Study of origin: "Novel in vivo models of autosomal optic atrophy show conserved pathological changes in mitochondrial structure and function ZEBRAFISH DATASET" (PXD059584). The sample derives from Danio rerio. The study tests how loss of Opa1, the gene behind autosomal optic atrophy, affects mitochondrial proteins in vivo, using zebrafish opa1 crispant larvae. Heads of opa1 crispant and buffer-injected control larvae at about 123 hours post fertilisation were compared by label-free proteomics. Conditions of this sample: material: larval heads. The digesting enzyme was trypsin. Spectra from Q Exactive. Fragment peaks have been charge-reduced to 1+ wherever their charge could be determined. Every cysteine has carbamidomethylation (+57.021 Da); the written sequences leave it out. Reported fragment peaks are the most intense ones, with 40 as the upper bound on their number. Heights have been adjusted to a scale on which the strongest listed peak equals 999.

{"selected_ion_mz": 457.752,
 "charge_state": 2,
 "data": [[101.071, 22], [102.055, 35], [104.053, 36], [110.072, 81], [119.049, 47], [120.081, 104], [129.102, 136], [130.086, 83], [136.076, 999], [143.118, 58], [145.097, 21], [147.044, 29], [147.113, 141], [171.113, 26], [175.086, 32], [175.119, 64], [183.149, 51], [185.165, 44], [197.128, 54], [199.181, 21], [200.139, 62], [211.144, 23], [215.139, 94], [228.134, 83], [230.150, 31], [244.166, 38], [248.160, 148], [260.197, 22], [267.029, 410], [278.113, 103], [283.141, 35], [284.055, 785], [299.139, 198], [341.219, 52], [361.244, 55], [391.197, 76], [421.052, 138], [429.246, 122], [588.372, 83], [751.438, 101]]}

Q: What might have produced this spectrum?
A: YYNLITK
Estimated confidence: 99%

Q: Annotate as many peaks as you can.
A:
147.113  y1
248.160  y2
361.244  y3
588.372  y5
751.438  y6
129.102  y1-H2O
130.086  y1-NH3
230.150  y2-H2O
299.139  a2
341.219  internal NLI
391.197  internal YNL
136.076  Y immonium

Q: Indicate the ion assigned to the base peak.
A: The peak at m/z 136.076 comes from Y immonium, that is, the immonium ion of tyrosine.

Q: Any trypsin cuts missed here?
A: It has none.

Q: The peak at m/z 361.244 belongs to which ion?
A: Ion y3 is the peak at m/z 361.244: the last 3 residues (ITK), charge 1+.

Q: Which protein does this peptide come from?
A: Endoplasmic reticulum protein SC65 (p3h4, A0A0R4INE3), residues 356 to 362.